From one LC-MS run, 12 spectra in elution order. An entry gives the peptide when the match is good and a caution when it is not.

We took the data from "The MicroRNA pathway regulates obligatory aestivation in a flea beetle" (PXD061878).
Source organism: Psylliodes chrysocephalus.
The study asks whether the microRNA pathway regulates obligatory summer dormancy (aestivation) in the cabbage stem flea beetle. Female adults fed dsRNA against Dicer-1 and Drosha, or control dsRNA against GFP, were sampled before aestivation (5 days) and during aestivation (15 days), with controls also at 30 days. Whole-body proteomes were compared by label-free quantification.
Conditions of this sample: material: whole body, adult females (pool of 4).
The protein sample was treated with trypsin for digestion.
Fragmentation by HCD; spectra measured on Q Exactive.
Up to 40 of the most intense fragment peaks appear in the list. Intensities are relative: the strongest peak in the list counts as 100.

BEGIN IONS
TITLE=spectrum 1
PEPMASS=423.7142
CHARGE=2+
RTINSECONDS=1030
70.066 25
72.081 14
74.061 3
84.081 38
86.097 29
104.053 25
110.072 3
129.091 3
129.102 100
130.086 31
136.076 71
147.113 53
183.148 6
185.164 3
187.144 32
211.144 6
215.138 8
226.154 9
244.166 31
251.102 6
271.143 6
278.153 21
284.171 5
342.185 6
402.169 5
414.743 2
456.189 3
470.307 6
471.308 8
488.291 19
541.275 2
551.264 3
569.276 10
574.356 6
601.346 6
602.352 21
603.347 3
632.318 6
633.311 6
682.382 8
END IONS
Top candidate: C(pyrocam)SKPIMK (0.70)
Fragment assignments: y1-H2O+ 129.102, y1+ 147.113, imm. K-NH3 84.081, y1-NH3+ 130.086, imm. L/I 86.097, imm. P 70.066, imm. M 104.053, y2+ 278.153, y4+ 488.291, b5+ 569.276, int(PIM) 342.185, b5-H2O+ 551.264, b4+ 456.189

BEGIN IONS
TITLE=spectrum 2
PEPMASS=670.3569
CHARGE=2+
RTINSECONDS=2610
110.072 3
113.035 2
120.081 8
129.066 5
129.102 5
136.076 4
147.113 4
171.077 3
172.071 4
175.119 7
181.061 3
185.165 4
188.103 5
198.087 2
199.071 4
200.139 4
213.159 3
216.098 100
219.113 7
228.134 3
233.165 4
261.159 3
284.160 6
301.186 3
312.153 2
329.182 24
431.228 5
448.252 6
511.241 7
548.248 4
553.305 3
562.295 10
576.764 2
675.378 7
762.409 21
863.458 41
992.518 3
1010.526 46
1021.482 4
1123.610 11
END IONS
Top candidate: TNIFTSLNSSVR with an M+1 precursor (0.99)
PTMs: none
Chemical formula: C57H95N17O20
Fragment assignments: b2+ 216.098, y9+ 1010.526, y8+ 863.458, b3+ 329.182, y7+ 762.409, y10+ 1123.610, y5+ 562.295, imm. F 120.081, y6+ 675.378, y1+ 175.119, y4+ 448.252, y4-NH3+ 431.228, a2+ 188.103, int(NI-CO) 200.139, b2-NH3+ 199.071, int(IF-CO) 233.165, a3+ 301.186, y9-H2O+ 992.518, int(NI) 228.134, y10-H2O++ 553.305, int(IF) 261.159, b2-H2O+ 198.087, b3-NH3+ 312.153

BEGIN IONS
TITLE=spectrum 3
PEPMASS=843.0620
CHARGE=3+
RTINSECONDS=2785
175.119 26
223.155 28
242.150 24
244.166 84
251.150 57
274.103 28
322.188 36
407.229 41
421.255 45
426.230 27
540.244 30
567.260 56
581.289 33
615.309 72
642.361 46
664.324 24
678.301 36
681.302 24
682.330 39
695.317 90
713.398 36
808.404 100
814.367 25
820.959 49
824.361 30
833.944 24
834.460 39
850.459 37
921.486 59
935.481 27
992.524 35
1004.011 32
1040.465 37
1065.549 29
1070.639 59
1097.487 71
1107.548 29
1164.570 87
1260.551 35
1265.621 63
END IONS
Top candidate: HLAVC(cam)TC(cam)PTGYTGDALIQC(cam)YPK with an M+2 precursor (0.99)
PTMs: carbamidomethylation on C5, carbamidomethylation on C7 and carbamidomethylation on C19
Chemical formula: C109H169N29O34S3
Fragment assignments: y6+ 808.404, y5+ 695.317, y10+ 1164.570, y2+ 244.166, b10+ 1097.487, y11+ 1265.621, y7+ 921.486, b2+ 251.150, y4+ 567.260, b4+ 421.255, y3+ 407.229, b6+ 682.330, b9+ 1040.465, b3+ 322.188, b11+ 1260.551, y8+ 992.524, b5+ 581.289, b7-H2O+ 824.361, b10-H2O++ 540.244, y9+ 1107.548, a2+ 223.155, int(TGD) 274.103, b6-H2O+ 664.324, int(IQ) 242.150, b12++ 681.302

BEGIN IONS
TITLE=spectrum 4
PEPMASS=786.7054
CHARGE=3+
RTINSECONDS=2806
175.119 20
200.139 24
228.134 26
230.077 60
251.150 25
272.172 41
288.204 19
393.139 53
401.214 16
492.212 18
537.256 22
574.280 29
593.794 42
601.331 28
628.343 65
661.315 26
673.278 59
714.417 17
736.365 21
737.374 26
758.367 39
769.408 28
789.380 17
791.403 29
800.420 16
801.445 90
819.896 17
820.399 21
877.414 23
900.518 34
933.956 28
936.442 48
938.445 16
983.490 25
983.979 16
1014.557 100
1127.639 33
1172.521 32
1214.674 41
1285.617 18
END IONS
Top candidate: N(deam)NYVLDHTVDIHFQSPENSK (0.60); else NN(deam)YVLDHTVDIHFQSPENSK (0.35)
Fragment assignments, assuming the first: b2+ 230.077, b3+ 393.139, y8+ 936.442, y10++ 593.794, b10+ 1172.521, y5+ 574.280, y16++ 933.956, y6+ 661.315, y17++ 983.490, y15++ 877.414, y9++ 537.256, y14++ isotope 820.399, b4+ 492.212, b11+ 1285.617, y7+ 789.380, y14++ 819.896

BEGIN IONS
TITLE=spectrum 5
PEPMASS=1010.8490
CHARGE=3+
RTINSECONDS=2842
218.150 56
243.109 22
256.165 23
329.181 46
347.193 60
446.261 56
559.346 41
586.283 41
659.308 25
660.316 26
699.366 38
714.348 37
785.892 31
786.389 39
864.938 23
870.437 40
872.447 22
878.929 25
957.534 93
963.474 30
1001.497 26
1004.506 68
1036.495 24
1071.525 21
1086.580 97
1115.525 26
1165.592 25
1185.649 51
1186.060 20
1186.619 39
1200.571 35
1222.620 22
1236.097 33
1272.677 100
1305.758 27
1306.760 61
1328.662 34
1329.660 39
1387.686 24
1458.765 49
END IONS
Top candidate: AALSDQIKDEEKNQWSVEGQNVLVEAK with an M+2 precursor (0.99)
PTMs: none
Chemical formula: C130H210N36O47
Fragment assignments: y12+ 1272.677, y10+ 1086.580, y9+ 957.534, precursor-NH3+++ 1004.506, y3+ 347.193, y2+ 218.150, y4+ 446.261, y11+ 1185.649, y13+ 1458.765, y3-H2O+ 329.181, b6+ 586.283, y5+ 559.346, b12+ isotope 1329.660, b14++ isotope 786.389, b7+ 699.366, b11+ 1200.571, b12+ 1328.662, b14++ 785.892, b17-NH3++ 963.474, b15++ 878.929, y20++ 1165.592, b18++ 1036.495, b3+ 256.165, int(NQ) 243.109, b10+ 1071.525, b21++ 1186.060

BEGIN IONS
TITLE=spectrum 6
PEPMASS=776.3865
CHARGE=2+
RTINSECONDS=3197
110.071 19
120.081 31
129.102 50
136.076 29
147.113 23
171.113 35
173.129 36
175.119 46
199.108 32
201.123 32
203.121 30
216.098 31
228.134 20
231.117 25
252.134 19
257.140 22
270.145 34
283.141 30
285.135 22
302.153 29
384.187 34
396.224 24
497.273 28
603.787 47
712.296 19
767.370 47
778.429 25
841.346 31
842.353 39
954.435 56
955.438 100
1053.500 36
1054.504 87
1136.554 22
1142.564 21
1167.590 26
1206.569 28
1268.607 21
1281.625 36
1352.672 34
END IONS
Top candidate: TPANLVIEVYC(cam)DR with an M+2 precursor (0.85)
PTMs: carbamidomethylation on C11
Chemical formula: C67H108N18O22S
Fragment assignments: y7+ isotope 955.438, y8+ isotope 1054.504, y7+ 954.435, y1+ 175.119, y6+ isotope 842.353, y8+ 1053.500, a2+ 171.113, b3+ 270.145, b4+ 384.187, b2+ 199.108, y6+ 841.346, int(PAN) 283.141, imm. Y 136.076, b5+ 497.273, int(PANL) 396.224, b3-H2O+ 252.134

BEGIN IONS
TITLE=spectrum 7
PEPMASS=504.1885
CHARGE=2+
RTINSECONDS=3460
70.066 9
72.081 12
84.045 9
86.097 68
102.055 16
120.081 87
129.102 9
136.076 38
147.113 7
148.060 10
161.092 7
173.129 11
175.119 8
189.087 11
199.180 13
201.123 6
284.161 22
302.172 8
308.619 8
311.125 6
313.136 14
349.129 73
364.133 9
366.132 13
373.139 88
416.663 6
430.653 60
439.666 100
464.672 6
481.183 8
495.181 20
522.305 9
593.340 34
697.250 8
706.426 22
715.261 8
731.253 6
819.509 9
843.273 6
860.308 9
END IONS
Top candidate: none found

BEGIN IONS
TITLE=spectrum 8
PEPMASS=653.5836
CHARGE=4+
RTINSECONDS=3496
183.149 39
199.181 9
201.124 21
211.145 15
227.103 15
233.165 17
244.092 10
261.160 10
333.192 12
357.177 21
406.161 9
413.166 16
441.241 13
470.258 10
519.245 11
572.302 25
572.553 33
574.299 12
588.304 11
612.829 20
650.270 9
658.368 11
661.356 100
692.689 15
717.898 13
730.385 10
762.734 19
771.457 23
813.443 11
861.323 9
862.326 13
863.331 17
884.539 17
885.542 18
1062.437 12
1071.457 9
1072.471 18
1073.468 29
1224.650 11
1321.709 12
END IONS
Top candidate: IFEEMPEGEILPPGEKPVFHWK with an M+2 precursor (0.90)
PTMs: none
Chemical formula: C124H181N27O33S
Fragment assignments: y11++ 661.356, y10++ 612.829, a2+ 233.165, int(PEGE) 413.166, y12++ 717.898, y11+++ 441.241, y11+ 1321.709, y2+ 333.192, b9+ 1062.437, y6+ 813.443, y10+ 1224.650, b4+ 519.245, b2+ 261.160, int(FEE) 406.161

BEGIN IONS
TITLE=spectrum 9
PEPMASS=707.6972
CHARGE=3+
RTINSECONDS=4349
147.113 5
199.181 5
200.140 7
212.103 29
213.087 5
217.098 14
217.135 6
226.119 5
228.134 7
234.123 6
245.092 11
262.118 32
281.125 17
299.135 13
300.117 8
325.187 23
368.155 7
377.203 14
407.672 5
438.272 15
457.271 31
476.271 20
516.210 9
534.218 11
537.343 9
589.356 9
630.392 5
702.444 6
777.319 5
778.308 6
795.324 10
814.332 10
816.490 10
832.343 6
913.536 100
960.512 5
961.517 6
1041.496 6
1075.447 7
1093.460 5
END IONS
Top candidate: FNPDSFSPNSIPNLIVTEK with an M+2 precursor (0.99)
PTMs: none
Chemical formula: C96H147N23O31
Fragment assignments: y8+ 913.536, b2+ 262.118, y8++ 457.271, int(NP) 212.103, int(IPN) 325.187, y4+ 476.271, int(SPN-H2O) 281.125, int(IPNL) 438.272, y3+ 377.203, int(SPN) 299.135, b2-NH3+ 245.092, int(PDSFS) 534.218, y7+ 816.490, b7+ 795.324, int(PNLIV) 537.343, y5+ 589.356, int(PDS) 300.117, int(NL-CO) 200.140, b10-H2O+ 1075.447, int(NL) 228.134, b7-NH3+ 778.308, a2+ 234.123, y6+ 702.444, b10+ 1093.460, b7-H2O+ 777.319, int(PD) 213.087, y1+ 147.113

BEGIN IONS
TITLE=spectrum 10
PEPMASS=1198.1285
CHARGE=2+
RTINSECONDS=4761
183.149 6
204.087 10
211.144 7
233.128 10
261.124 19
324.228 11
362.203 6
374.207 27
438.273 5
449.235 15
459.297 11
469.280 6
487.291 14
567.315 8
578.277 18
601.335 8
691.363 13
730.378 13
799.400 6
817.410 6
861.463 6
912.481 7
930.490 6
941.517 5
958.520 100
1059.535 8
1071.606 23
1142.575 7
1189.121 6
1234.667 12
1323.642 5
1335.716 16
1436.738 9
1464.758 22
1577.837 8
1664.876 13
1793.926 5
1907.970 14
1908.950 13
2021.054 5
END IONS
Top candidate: YPIINESIETYLPGLIESSQK with an M+1 precursor (0.99)
PTMs: none
Chemical formula: C109H172N24O36
Fragment assignments: y9+ 958.520, b3+ 374.207, y10+ 1071.606, y13+ 1464.758, b2+ 261.124, y5+ 578.277, y12+ 1335.716, y4+ 449.235, y17+ 1907.970, b4+ 487.291, y6+ 691.363, y15+ 1664.876, b6+ 730.378, y11+ 1234.667, int(PII) 324.228, a4+ 459.297, a2+ 233.128, b12+ 1436.738, b5+ 601.335, y14+ 1577.837, b9+ 1059.535, int(PIINE) 567.315, int(PI) 211.144, b8-H2O+ 912.481, b10-H2O+ 1142.575, b7+ 817.410, b4-H2O+ 469.280, y3+ 362.203, int(PI-CO) 183.149, precursor-NH3++ 1189.121, b7-H2O+ 799.400, b8+ 930.490, y8+ 861.463, y18+ 2021.054, int(PIIN) 438.273, y16+ 1793.926, b11+ 1323.642

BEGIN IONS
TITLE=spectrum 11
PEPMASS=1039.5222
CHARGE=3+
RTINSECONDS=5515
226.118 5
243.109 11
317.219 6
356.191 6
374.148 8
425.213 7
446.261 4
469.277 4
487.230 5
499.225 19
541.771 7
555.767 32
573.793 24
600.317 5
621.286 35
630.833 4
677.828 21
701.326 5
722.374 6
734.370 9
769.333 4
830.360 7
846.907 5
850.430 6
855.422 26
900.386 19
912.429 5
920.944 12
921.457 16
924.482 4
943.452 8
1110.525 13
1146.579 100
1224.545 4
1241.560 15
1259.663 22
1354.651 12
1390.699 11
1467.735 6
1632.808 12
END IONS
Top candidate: MPDNAGSINPLMLINQM(ox)LPQAQFEEIGK with an M+1 precursor (0.80); else PMDNAGSINPLMLINQM(ox)LPQAQFEEIGK with an M+1 precursor (0.10)
Fragment assignments, assuming the first: y10+ 1146.579, y10++ 573.793, y11+ 1259.663, b9+ 900.386, b12+ 1241.560, b11+ 1110.525, b13+ 1354.651, int(NQ) 243.109, int(PQAQ) 425.213, y6+ 722.374, b14+ 1467.735, y3+ 317.219, int(INQ) 356.191, y7+ 850.430, int(PQ) 226.118, int(PQAQFE) 701.326, b12-NH3+ 1224.545, y4+ 446.261, int(LINQ) 469.277

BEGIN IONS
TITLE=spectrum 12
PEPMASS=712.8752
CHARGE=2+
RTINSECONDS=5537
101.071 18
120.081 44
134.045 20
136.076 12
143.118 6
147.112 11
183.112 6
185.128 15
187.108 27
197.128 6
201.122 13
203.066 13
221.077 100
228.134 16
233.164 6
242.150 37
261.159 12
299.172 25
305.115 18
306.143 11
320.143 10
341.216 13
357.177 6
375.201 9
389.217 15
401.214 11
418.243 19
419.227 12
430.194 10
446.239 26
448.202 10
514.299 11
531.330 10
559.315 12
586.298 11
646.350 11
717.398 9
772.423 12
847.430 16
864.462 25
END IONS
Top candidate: LANFISAFLQVSD (0.99)
PTMs: none
Chemical formula: C66H101N15O20
Fragment assignments: y2+ 221.077, imm. F 120.081, int(LQ) 242.150, int(VS) 187.108, b4+ 446.239, b8+ 864.462, b3+ 299.172, y1+ 134.045, a4+ 418.243, imm. Q 101.071, b8-NH3+ 847.430, int(QV) 228.134, b2+ 185.128, int(FLQ) 389.217, y2-H2O+ 203.066, int(LQV) 341.216, int(IS) 201.122, b5+ 559.315, int(FI) 261.159, int(FISA) 419.227, int(SAF) 306.143, b6+ 646.350, y4-H2O+ 430.194, y3+ 320.143, y4+ 448.202, a5+ 531.330, b7+ 717.398, int(NFI) 375.201, int(FI-CO) 233.164, int(IS-H2O) 183.112